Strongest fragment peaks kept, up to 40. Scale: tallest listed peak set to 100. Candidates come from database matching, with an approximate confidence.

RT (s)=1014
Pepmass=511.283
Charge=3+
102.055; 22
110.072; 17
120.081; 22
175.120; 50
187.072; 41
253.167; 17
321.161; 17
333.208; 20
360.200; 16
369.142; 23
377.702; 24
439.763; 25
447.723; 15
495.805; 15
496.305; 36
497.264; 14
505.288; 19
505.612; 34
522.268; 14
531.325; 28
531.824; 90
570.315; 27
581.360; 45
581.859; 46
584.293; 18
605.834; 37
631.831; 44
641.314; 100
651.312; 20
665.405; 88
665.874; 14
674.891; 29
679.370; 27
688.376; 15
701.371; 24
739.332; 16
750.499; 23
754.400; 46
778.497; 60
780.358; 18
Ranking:
1. LRVQRVEEEAFR 90%
Mods: none | Bonds covered: 7 of 11 | Protein: Protein translocase subunit SecA (secA, Q72DV4) | Position in protein: 773-784 | Precursor neutral mass: 1530.827 Da | Residues whose order the peaks leave open: L1-R2, V3-V6
Peak annotations: 175.120 = y1+, 522.268 = y4+, 651.312 = y5+, 780.358 = y6+, 631.831 = y10++, 570.315 = b9++, 605.834 = b10++, 679.370 = b11++, 701.371 = y11-NH3++, 253.167 = b2-NH3+, 505.612 = precursor-NH3+++, 102.055 = Imm-E, 120.081 = Imm-F

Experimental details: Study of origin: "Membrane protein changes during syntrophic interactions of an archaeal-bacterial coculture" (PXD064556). Species in the dataset: Nitratidesulfovibrio vulgaris str. Hildenborough and Methanococcus maripaludis S2. Conditions of this sample: material: whole cells; medium: CCMA medium, anaerobic, 37 °C; time: stationary phase. The proteins had been digested by trypsin. Instrument = Orbitrap Exploris 480; fragmentation = HCD.